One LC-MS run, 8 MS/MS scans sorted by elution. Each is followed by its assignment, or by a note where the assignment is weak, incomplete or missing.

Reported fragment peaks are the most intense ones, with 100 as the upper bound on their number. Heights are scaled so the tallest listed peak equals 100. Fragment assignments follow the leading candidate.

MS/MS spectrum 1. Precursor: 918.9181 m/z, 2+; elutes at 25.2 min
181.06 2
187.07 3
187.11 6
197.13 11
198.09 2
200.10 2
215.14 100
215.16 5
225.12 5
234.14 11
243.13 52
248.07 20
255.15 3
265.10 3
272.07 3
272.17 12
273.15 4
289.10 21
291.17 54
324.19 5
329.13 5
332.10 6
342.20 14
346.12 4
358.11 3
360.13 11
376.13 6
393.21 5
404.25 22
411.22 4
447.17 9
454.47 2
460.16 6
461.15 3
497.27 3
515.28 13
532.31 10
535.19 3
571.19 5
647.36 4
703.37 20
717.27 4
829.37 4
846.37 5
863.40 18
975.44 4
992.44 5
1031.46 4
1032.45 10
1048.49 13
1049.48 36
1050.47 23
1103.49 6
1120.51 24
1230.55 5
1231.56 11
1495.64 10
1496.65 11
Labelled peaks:
m/z 234.14: y2
m/z 291.17: y3
m/z 404.25: y4
m/z 532.31: y5
m/z 703.37: y7
m/z 863.40: y8
m/z 992.44: y9
m/z 1120.51: y11
m/z 1495.64: y14
m/z 243.13: b2
m/z 342.20: b3
m/z 273.15: y3-H2O
m/z 515.28: y5-NH3
m/z 846.37: y8-NH3
m/z 1031.46: y10-H2O
m/z 1032.45: y10-NH3
m/z 1230.55: y12-H2O
m/z 225.12: b2-H2O
m/z 324.19: b3-H2O
m/z 411.22: b4-H2O
m/z 215.14: a2
m/z 187.07: int(GQ(deam))
m/z 187.11: int(VS)
m/z 200.10: int(QA)
m/z 248.07: int(SC(cam))
m/z 289.10: int(C(cam)Q)
m/z 332.10: int(C(cam)GN)
m/z 360.13: int(C(cam)QA)
m/z 376.13: int(SC(cam)Q)
m/z 447.17: int(SC(cam)QA)
m/z 460.16: int(C(cam)GNQ)
m/z 1496.65: y14 isotope
Suggested sequence: EIVSC(cam)QAGQ(deam)C(cam)GNQIGSK - very high, 99%
Theoretical neutral mass: 1835.8142 Da | Intensity explained: 74% | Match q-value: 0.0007

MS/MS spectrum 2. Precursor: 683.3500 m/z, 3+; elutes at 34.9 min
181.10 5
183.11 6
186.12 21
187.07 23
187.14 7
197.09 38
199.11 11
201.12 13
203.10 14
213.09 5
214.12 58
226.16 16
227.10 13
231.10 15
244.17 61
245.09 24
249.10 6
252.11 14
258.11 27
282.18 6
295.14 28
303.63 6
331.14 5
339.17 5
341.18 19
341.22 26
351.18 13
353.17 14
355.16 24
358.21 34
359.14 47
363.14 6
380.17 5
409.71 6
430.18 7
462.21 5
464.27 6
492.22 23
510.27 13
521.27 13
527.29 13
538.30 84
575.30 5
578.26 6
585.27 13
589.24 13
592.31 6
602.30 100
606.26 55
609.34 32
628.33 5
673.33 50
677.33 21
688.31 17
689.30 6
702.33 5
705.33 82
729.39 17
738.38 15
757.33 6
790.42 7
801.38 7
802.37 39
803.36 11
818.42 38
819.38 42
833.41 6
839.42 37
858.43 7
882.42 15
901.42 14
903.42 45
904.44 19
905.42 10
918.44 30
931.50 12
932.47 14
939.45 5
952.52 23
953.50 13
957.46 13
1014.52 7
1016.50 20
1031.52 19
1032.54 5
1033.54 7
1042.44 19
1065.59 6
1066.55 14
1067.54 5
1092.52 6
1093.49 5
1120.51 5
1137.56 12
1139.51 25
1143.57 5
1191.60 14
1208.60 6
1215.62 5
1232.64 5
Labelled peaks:
m/z 244.17: y2
m/z 358.21: y3
m/z 602.30: y5
m/z 673.33: y6
m/z 802.37: y7
m/z 903.42: y8
m/z 1016.50: y9
m/z 214.12: b2
m/z 705.33: b6
m/z 353.17: b6 2+
m/z 819.38: b7
m/z 918.44: b8
m/z 1031.52: b9
m/z 226.16: y2-H2O
m/z 341.18: y3-NH3
m/z 538.30: y5-CH4SO
m/z 585.27: y5-NH3
m/z 609.34: y6-CH4SO
m/z 738.38: y7-CH4SO
m/z 839.42: y8-CH4SO
m/z 1065.59: y10-CH4SO
m/z 197.09: b2-NH3
m/z 688.31: b6-NH3
m/z 901.42: b8-NH3
m/z 186.12: a2
m/z 677.33: precursor-NH3 3+
m/z 199.11: int(PE-CO)
m/z 203.10: int(TE-CO)
m/z 213.09: int(TE-H2O)
m/z 227.10: int(PE)
m/z 231.10: int(TE)
m/z 245.09: int(PM(ox))
m/z 252.11: int(HN)
m/z 258.11: int(EQ)
m/z 351.18: int(HNV)
m/z 355.16: int(PEQ)
m/z 359.14: int(PM(ox)N)
m/z 380.17: int(QHN)
m/z 430.18: int(APM(ox)N)
m/z 492.22: int(PEQH)
m/z 606.26: int(PEQHN)
Suggested sequence: VNPEQHNVLLTEAPM(ox)NPK as its M+1 isotope - very high, 99%
Theoretical neutral mass: 2046.0204 Da | Intensity explained: 67% | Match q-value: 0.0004

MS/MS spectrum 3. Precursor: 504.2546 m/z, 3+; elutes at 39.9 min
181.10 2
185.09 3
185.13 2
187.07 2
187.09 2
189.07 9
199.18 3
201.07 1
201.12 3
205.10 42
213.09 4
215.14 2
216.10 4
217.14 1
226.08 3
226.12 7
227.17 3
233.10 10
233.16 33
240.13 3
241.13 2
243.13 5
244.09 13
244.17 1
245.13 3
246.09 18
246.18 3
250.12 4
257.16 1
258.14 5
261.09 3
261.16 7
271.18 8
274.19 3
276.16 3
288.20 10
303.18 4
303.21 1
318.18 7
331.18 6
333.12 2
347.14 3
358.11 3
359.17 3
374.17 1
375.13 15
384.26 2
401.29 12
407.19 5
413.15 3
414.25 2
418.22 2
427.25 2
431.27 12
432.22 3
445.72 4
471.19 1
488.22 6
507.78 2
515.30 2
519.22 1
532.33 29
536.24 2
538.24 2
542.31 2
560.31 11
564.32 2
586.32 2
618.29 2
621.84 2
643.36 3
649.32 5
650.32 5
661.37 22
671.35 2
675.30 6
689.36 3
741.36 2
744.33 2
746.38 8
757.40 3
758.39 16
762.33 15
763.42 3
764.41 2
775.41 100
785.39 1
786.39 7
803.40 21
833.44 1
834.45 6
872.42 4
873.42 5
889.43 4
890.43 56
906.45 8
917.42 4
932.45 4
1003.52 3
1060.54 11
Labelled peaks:
m/z 303.21: y2
m/z 431.27: y4
m/z 560.31: y5
m/z 689.36: y6
m/z 746.38: y7
m/z 803.40: y8
m/z 890.43: y9
m/z 445.72: y9 2+
m/z 1003.52: y10
m/z 1060.54: y11
m/z 261.16: b2
m/z 318.18: b3
m/z 414.25: y4-NH3
m/z 542.31: y5-H2O
m/z 671.35: y6-H2O
m/z 785.39: y8-H2O
m/z 872.42: y9-H2O
m/z 233.16: a2
m/z 226.08: int(GGE-H2O)
m/z 244.09: int(GGE)
m/z 246.09: int(GMG)
m/z 359.17: int(LGMG)
m/z 873.42: y9-H2O isotope
Suggested sequence: FLGMGISGGEEGARK as its M+2 isotope - high, 90%
Theoretical neutral mass: 1507.7453 Da | Intensity explained: 32% | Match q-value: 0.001

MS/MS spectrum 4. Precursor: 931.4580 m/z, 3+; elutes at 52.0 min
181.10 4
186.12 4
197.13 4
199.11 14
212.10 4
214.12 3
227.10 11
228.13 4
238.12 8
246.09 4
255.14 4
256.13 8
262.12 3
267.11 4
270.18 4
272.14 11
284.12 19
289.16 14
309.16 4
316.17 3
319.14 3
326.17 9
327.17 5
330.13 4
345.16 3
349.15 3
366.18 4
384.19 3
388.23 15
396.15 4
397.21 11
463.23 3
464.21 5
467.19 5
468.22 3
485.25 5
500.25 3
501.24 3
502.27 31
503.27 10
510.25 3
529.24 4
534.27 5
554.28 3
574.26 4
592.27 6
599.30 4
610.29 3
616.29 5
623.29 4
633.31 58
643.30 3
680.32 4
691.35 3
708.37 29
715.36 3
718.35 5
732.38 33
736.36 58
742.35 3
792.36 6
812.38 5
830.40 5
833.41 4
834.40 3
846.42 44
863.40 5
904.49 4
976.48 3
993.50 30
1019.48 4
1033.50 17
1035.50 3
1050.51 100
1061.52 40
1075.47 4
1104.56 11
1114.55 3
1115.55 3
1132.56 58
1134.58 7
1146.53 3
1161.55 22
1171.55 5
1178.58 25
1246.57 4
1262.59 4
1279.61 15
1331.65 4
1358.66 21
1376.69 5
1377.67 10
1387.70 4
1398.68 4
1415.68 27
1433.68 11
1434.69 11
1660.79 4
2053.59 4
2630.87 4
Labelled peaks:
m/z 289.16: y2
m/z 388.23: y3
m/z 502.27: y4
m/z 633.31: y5
m/z 732.38: y6
m/z 846.42: y7
m/z 993.50: y8
m/z 1050.51: y9
m/z 1178.58: y10
m/z 1279.61: y11
m/z 1433.68: y13
m/z 830.40: y15 2+
m/z 1161.55: y21 2+
m/z 270.18: b3
m/z 599.30: b6
m/z 736.36: b7
m/z 833.41: b8
m/z 1061.52: b10
m/z 1132.56: b11
m/z 1358.66: b13
m/z 1415.68: b14
m/z 272.14: y2-NH3
m/z 485.25: y4-NH3
m/z 616.29: y5-NH3
m/z 715.36: y6-NH3
m/z 976.48: y8-NH3
m/z 1262.59: y11-NH3
m/z 680.32: y12-NH3 2+
m/z 718.35: b7-H2O
m/z 1114.55: b11-H2O
m/z 708.37: a7
m/z 1104.56: a11
m/z 181.10: int(PT-H2O)
m/z 186.12: int(NV-CO)
m/z 197.13: int(PV)
m/z 199.11: int(PT)
m/z 214.12: int(NV)
m/z 227.10: int(PE)
m/z 228.13: int(GVA)
m/z 238.12: int(GPT-H2O)
m/z 246.09: int(MN)
m/z 256.13: int(GPT)
m/z 262.12: int(FN)
m/z 267.11: int(EH)
m/z 284.12: int(PEG)
m/z 309.16: int(PTQ-H2O)
m/z 319.14: int(GFN)
m/z 326.17: int(PVE)
m/z 327.17: int(PTQ)
m/z 330.13: int(AEE)
m/z 345.16: int(NVM)
m/z 384.19: int(GPTQ)
m/z 396.15: int(EEH)
m/z 397.21: int(PVEA)
m/z 463.23: int(EHPV)
m/z 467.19: int(AEEH)
m/z 610.29: int(PEGPTQ)
m/z 1115.55: b11-H2O isotope
m/z 1434.69: y13 isotope
Suggested sequence: LGVAEEHPVEAPEGPTQGFNVMNVNR as its M+1 isotope - very high, 99%
Theoretical neutral mass: 2790.3395 Da | Intensity explained: 82% | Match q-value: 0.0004

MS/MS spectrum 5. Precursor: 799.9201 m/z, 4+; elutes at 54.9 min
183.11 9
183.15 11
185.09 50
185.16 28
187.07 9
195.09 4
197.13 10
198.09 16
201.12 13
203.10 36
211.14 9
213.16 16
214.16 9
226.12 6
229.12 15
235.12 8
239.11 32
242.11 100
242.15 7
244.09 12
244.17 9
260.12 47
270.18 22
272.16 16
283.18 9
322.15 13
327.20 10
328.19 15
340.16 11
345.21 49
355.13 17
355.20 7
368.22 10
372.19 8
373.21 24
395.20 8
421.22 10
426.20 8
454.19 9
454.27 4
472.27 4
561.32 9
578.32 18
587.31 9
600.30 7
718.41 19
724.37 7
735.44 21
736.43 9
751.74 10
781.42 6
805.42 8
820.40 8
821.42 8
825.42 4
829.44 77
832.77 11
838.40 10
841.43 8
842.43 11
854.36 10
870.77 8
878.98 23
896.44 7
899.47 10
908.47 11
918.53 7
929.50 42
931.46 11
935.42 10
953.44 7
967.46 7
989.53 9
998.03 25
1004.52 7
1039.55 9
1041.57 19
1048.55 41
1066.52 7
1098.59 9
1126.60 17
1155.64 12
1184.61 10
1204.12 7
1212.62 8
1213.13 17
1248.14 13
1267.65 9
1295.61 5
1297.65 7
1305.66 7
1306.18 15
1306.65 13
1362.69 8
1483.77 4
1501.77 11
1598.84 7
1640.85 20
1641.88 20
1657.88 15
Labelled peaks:
m/z 735.44: y6
m/z 368.22: y6 2+
m/z 1155.64: y10
m/z 578.32: y10 2+
m/z 724.37: y12 2+
m/z 1657.88: y14
m/z 829.44: y14 2+
m/z 878.98: y15 2+
m/z 929.50: y16 2+
m/z 998.03: y17 2+
m/z 1048.55: y18 2+
m/z 1126.60: y20 2+
m/z 1212.62: y22 2+
m/z 1248.14: y23 2+
m/z 1305.66: y24 2+
m/z 870.77: y24 3+
m/z 908.47: y25 3+
m/z 203.10: b2
m/z 260.12: b3
m/z 373.21: b4
m/z 472.27: b5
m/z 718.41: y6-NH3
m/z 918.53: y8-NH3
m/z 1267.65: y11-NH3
m/z 1640.85: y14-NH3
m/z 989.53: y17-NH3 2+
m/z 1039.55: y18-H2O 2+
m/z 1204.12: y22-NH3 2+
m/z 185.09: b2-H2O
m/z 242.11: b3-H2O
m/z 355.20: b4-H2O
m/z 454.27: b5-H2O
m/z 1501.77: b29-H2O 2+
m/z 345.21: a4
m/z 183.11: int(VT-H2O)
m/z 183.15: int(PI-CO)
m/z 185.16: int(IV-CO)
m/z 187.07: int(DA)
m/z 197.13: int(VP)
m/z 201.12: int(VT)
m/z 211.14: int(PI)
m/z 213.16: int(IV)
m/z 229.12: int(LD)
m/z 235.12: int(PH)
m/z 239.11: int(TH)
m/z 244.09: int(DAG)
m/z 270.18: int(GIV)
m/z 272.16: int(TGI)
m/z 322.15: int(THT-H2O)
m/z 328.19: int(VLD)
m/z 340.16: int(THT)
m/z 395.20: int(GVTH)
m/z 561.32: int(PHAVR)
m/z 1213.13: y22 2+ isotope
m/z 1306.18: y24 2+ isotope
Suggested sequence: TTGIVLDAGDGVTHTVPIYEGYSLPHAVRR as its M+2 isotope - very high, 99%
Theoretical neutral mass: 3193.6520 Da | Intensity explained: 72% | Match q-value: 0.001

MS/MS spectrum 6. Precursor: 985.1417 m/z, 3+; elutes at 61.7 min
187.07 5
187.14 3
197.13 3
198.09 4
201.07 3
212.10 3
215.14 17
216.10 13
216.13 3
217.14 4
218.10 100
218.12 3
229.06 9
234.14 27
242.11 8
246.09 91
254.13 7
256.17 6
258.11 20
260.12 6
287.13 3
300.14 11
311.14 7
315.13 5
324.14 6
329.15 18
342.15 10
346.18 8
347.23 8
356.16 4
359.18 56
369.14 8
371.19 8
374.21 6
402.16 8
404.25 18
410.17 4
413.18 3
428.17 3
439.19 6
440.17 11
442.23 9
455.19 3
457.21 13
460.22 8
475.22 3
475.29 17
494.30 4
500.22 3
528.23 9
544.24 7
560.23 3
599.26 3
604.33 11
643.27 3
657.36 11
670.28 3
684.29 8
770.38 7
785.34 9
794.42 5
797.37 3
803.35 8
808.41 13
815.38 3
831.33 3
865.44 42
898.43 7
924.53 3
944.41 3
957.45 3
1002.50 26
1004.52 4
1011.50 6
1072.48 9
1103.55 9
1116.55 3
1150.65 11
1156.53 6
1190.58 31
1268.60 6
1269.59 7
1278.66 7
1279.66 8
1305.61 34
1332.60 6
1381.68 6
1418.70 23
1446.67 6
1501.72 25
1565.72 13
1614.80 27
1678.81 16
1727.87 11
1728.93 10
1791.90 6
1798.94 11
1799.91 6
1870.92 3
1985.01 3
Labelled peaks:
m/z 234.14: y2
m/z 347.23: y3
m/z 404.25: y4
m/z 475.29: y5
m/z 604.33: y6
m/z 808.41: y8
m/z 865.44: y9
m/z 1002.50: y10
m/z 1103.55: y11
m/z 1190.58: y12
m/z 1305.61: y13
m/z 1418.70: y14
m/z 1565.72: y15
m/z 1678.81: y16
m/z 1791.90: y17
m/z 246.09: b2
m/z 359.18: b3
m/z 460.22: b4
m/z 216.13: y2-H2O
m/z 1501.72: y15-CH4SO
m/z 1614.80: y16-CH4SO
m/z 1798.94: y18-CH4SO
m/z 1985.01: y20-CH4SO
m/z 229.06: b2-NH3
m/z 342.15: b3-NH3
m/z 500.22: b5-NH3
m/z 815.38: b8-H2O
m/z 1072.48: b11-H2O
m/z 218.10: a2
m/z 187.07: int(AD)
m/z 187.14: int(IT-CO)
m/z 197.13: int(IT-H2O)
m/z 198.09: int(SQ-H2O)
m/z 215.14: int(IT)
m/z 216.10: int(SQ)
m/z 242.11: int(TGT-H2O)
m/z 256.17: int(AAI)
m/z 258.11: int(ADA)
m/z 260.12: int(TGT)
m/z 287.13: int(SQA)
m/z 315.13: int(QAD)
m/z 329.15: int(ADAA)
m/z 371.19: int(DAAI)
m/z 374.21: int(ILM(ox))
m/z 402.16: int(SQAD)
Suggested sequence: NMITGTSQADAAILM(ox)IDSTHGGFEAGISK as its M+1 isotope - very high, 99%
Theoretical neutral mass: 2951.4005 Da | Intensity explained: 71% | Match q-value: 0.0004

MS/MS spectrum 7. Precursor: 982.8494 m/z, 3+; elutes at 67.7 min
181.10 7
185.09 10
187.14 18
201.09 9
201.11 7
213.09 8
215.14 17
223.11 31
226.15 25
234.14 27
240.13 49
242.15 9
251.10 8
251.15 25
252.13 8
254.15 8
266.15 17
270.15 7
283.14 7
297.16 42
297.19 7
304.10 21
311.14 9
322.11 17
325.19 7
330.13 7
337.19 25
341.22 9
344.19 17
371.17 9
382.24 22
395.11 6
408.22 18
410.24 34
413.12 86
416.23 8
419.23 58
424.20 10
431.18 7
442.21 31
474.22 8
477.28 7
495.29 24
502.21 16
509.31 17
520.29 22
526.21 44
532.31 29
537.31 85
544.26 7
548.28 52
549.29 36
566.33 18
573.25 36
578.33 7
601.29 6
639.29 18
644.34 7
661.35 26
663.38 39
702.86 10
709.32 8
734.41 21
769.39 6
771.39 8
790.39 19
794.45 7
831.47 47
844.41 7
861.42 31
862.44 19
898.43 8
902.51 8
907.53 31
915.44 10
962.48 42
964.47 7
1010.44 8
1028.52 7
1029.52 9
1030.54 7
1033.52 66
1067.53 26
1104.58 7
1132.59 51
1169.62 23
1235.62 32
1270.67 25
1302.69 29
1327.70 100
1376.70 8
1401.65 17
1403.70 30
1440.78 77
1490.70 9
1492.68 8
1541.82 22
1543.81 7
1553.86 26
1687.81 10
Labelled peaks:
m/z 234.14: y2
m/z 419.23: y4
m/z 532.31: y5
m/z 661.35: y6
m/z 790.39: y7
m/z 861.42: y8
m/z 962.48: y9
m/z 1033.52: y10
m/z 1132.59: y11
m/z 1302.69: y13
m/z 1541.82: y16
m/z 502.21: b4
m/z 573.25: b5
m/z 1067.53: b10
m/z 1235.62: b12
m/z 1403.70: b14
m/z 344.19: y3-H2O
m/z 644.34: y6-NH3
m/z 844.41: y8-NH3
m/z 201.11: a2
m/z 474.22: a4
m/z 240.13: int(APA)
m/z 242.15: int(AGL)
m/z 252.13: int(PTA-H2O)
m/z 266.15: int(PAP)
m/z 270.15: int(PTA)
m/z 297.16: int(PAAG)
m/z 330.13: int(AEE)
m/z 337.19: int(APAP)
m/z 341.22: int(AGLV)
m/z 371.17: int(PSW)
m/z 408.22: int(PAPAA)
m/z 410.24: int(PAAGL)
m/z 431.18: int(TAEE)
m/z 442.21: int(PSWA)
m/z 495.29: int(PKPTA)
m/z 509.31: int(PAAGLV)
Suggested sequence: MPSWAPKPTAPAPAPAAGLVATAEEIGQSK as its M+2 isotope - very high, 99%
Theoretical neutral mass: 2943.5164 Da | Intensity explained: 42% | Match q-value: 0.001

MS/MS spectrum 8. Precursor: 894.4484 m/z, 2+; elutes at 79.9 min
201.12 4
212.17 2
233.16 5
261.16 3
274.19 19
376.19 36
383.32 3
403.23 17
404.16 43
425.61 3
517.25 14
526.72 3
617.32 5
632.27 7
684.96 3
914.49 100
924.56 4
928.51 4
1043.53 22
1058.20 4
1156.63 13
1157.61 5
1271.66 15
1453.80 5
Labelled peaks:
m/z 274.19: y2
m/z 403.23: y3
m/z 617.32: y5
m/z 914.49: y8
m/z 1043.53: y9
m/z 1156.63: y10
m/z 404.16: b3
m/z 517.25: b4
m/z 632.27: b5
m/z 201.12: int(TV)
m/z 376.19: int(FLD)
Suggested sequence: C(pyrocam)IFLDLEPTVVDEVR - moderate, 70%; or something unlisted - very low, 30%

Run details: Organism: Leishmania mexicana MHOM/GT/2001/U1103. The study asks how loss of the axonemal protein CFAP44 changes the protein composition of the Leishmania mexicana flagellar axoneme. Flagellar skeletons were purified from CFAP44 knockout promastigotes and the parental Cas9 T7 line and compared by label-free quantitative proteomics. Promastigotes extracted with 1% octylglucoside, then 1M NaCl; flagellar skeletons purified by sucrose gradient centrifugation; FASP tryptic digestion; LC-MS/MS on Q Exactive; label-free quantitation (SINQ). Sample conditions: strain: MHOM/GT/2001/U1103 Cas9 T7; material: flagellar skeletons (axonemes) of promastigotes; genotype: parental (Cas9 T7); extract: detergent- and salt-insoluble flagellar skeleton fraction. For digestion, trypsin was used. Measured on Q Exactive (HCD).